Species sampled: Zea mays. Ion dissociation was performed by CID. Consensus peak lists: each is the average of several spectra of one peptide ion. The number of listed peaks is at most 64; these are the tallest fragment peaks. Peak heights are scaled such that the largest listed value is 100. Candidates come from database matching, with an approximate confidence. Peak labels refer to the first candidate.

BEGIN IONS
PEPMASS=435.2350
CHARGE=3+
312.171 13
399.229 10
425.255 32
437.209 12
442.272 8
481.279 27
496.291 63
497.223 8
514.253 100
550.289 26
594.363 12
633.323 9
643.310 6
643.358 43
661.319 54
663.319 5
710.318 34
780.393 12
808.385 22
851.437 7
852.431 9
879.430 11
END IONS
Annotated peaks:
- 312.171: y2
- 425.255: y3
- 496.291: y4
- 643.358: y5
- 399.229: b3
- 514.253: b4
- 661.319: b5
- 808.385: b6
- 497.223: b4-NH3
- 643.310: b5-H2O
- 633.323: a5
- 780.393: a6
Potential peptides:
  RLEDFFALHR: 99%
PTMs: none | Calculated mass: 1302.6833 Da | Residues whose order the peaks leave open: R1-E3, H9-R10